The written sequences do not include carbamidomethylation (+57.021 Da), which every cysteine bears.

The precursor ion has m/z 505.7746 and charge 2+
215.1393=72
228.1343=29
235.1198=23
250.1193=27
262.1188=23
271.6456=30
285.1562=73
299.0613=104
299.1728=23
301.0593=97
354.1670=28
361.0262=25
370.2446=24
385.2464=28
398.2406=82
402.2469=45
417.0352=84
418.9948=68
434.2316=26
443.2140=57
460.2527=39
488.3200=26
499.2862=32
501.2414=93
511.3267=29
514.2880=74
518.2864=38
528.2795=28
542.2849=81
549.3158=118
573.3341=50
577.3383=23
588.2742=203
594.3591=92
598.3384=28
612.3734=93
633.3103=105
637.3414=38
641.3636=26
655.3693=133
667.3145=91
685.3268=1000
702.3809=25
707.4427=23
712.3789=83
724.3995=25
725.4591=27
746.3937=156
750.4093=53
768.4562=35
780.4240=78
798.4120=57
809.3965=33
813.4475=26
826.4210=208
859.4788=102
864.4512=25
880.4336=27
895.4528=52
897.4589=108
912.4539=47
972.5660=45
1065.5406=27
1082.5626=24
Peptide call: LANYFLNR (0.90)
PTMs: none; Backbone bonds with an ion: 5 of 7; Observed mass: 1009.535 Da; Order not shown by the fragments: L6-R8
What each peak is: 299.1728 [b3], 402.2469 [y3], 549.3158 [y4], 712.3789 [y5], 809.3965 [y6-NH3], 826.4210 [y6], 880.4336 [y7-NH3], 897.4589 [y7]

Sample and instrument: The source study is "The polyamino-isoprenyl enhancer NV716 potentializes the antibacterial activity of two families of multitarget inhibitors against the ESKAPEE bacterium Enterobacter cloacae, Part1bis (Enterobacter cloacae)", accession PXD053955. The analysed material came from Enterobacter cloacae. Conditions of this sample: strain: ATCC 23355; material: cell lysate; extract: streptavidin enrichment of click-labelled proteins. Protease for the digest: trypsin. Note that the instrument was Q Exactive Plus. These are deconvoluted peaks, so an ion of higher charge, the precursor included, can appear at its 1+ m/z.